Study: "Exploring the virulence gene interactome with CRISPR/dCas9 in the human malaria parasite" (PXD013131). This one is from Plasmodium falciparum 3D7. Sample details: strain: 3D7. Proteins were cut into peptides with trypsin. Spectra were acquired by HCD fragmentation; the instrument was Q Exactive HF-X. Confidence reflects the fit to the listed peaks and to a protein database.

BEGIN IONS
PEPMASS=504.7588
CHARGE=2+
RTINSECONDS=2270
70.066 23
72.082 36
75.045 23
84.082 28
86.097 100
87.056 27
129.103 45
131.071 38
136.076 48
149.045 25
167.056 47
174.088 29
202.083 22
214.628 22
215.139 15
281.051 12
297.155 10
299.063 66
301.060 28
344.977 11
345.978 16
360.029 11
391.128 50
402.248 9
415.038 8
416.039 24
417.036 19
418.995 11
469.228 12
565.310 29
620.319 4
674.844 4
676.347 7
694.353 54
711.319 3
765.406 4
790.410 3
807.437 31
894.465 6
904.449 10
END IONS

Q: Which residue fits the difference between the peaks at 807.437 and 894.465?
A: The step is 87.028; serine (S) has residue mass 87.032 and matches it.

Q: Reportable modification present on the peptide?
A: Nope.

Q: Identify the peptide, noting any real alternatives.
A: NSLEYNLR
Certainty: secure, 99%
Other possibilities: none close

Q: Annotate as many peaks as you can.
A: 86.097: imm(L/I) | 694.353: y5 | 136.076: imm(Y) | 807.437: y6 | 565.310: y4 | 174.088: a2 | 87.056: a1 | 202.083: b2 | 297.155: b3-H2O | 402.248: y3 | 676.347: y5-H2O | 894.465: y7 | 790.410: y6-NH3

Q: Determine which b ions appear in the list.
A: b2.

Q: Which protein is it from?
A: Importin-7, putative (PF3D7_0706000, C0H4L1), residues 638 to 645.